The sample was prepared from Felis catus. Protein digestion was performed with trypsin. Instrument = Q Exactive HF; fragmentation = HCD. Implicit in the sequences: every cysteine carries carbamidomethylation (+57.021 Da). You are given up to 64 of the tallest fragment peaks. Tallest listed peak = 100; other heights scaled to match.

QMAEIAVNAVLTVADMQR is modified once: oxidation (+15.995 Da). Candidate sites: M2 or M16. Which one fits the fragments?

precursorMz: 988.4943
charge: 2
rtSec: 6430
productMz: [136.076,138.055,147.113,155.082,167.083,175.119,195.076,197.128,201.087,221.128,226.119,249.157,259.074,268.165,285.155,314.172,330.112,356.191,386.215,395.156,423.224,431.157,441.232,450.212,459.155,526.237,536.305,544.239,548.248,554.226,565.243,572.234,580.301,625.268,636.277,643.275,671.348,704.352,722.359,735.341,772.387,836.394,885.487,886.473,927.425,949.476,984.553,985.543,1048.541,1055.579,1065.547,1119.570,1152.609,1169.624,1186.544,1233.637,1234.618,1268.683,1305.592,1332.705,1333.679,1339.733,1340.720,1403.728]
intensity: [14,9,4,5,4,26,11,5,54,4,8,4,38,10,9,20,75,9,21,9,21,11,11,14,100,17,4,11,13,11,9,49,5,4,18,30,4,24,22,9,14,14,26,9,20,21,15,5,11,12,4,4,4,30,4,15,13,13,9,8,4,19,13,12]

Localization to M16 is in line with y5 at 636.277, y8 at 949.476 and y11 at 1233.637; localization to M2 is not. Position of the modification: M16. Written out: QMAEIAVNAVLTVADM[+15.9949]QR.

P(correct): 95%
Marked peaks:
mz,ion
175.119,y1
386.215,y3-CH4SO
450.212,y3
565.243,y4
636.277,y5
671.348,y6-CH4SO
735.341,y6
836.394,y7
949.476,y8
984.553,y9-CH4SO
1048.541,y9
1055.579,y10-CH4SO
1119.570,y10
1169.624,y11-CH4SO
1233.637,y11
1332.705,y12
1339.733,y13-CH4SO
1340.720,b13
1403.728,y13